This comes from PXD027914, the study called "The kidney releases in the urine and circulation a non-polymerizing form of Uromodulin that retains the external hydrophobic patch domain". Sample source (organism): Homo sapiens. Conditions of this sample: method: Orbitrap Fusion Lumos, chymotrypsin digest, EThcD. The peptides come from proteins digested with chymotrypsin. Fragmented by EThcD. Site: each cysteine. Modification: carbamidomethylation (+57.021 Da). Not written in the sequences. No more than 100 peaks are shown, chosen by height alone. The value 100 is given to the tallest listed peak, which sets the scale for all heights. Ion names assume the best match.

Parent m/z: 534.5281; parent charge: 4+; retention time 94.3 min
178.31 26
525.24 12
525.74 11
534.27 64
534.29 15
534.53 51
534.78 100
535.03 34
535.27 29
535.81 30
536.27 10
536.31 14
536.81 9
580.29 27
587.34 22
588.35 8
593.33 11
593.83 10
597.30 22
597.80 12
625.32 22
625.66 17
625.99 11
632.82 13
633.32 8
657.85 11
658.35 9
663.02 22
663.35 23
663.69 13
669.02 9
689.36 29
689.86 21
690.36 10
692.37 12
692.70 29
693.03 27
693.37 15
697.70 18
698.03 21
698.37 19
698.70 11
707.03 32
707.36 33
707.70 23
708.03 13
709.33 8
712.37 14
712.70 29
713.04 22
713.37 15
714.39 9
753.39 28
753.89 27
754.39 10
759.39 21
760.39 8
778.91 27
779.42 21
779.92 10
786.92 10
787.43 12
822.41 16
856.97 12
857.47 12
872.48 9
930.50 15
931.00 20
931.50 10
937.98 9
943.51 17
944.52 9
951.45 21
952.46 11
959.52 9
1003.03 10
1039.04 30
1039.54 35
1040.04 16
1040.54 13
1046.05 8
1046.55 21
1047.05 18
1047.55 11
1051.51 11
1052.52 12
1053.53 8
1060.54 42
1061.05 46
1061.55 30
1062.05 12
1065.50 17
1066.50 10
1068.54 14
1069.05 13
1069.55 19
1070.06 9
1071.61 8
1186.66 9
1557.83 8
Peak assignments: y13++ = 786.92, z6 = 759.39, z7 = 872.48, z8 = 943.51, z9 = 1071.61, z10++ = 593.33, z11++ = 657.85, z12++ = 714.39, z13++ = 778.91, z14++ = 856.97, z15++ = 930.50, c5 = 580.29, c7 = 822.41, c8 = 951.45, c10++ = 597.30, c11++ = 632.82, c12++ = 689.36, c13++ = 753.39, c16+++ = 625.32, c17+++ = 663.02, z6+H = 760.39, z8+H = 944.52, z10+H = 1186.66, z13+H = 1557.83, precursor++++ = 534.53, precursor+++ = 712.37, precursor++++ isotope = 534.78, precursor++++ 2nd isotope = 535.03, z10++ isotope = 593.83, c10++ isotope = 597.80, c16+++ isotope = 625.66, c16+++ 2nd isotope = 625.99, c11++ isotope = 633.32, z11++ isotope = 658.35, c17+++ isotope = 663.35, c17+++ 2nd isotope = 663.69, c12++ isotope = 689.86, c12++ 2nd isotope = 690.36, precursor+++ isotope = 712.70, precursor+++ 2nd isotope = 713.04, precursor+++ 3rd isotope = 713.37, c13++ isotope = 753.89, c13++ 2nd isotope = 754.39, z13++ isotope = 779.42, z13++ 2nd isotope = 779.92, y13++ isotope = 787.43, z14++ isotope = 857.47, z15++ isotope = 931.00, z15++ 2nd isotope = 931.50, c8 isotope = 952.46
Sequence: DSGFREIENKAIQDPRLF - very strong, 99%
Modified residues: none | Elemental formula: C94H147N27O30 | Error: +1.2 ppm | Bond coverage: 13 of 17 | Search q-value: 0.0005 | Organism: Homo sapiens | Observed mass: 2134.083 Da | Residues the ladder does not order: D1-G3, D14-R16